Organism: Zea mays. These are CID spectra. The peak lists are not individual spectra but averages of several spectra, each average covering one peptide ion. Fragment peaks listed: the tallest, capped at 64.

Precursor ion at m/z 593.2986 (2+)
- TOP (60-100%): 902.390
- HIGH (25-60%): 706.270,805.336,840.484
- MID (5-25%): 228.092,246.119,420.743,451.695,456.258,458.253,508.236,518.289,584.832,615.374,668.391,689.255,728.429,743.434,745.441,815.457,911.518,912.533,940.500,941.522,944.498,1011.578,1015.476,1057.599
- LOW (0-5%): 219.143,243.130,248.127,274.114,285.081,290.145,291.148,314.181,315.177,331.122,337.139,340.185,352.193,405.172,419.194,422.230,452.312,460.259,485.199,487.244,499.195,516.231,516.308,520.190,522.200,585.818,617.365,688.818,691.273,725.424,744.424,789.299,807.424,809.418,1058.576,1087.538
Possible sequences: {"VALPVWDDDR": 0.99}
Modified residues: none; Calculated mass: 1184.5826 Da; Explained intensity: 39%; Cleavages seen: 7 of 9; Residues the ladder does not order: V1-A2, D9-R10
Fragment assignments:
290.145  y2
405.172  y3
451.695  y7^2
508.236  y8^2
520.190  y4
689.255  y5-NH3
706.270  y5
805.336  y6
902.390  y7
1015.476  y8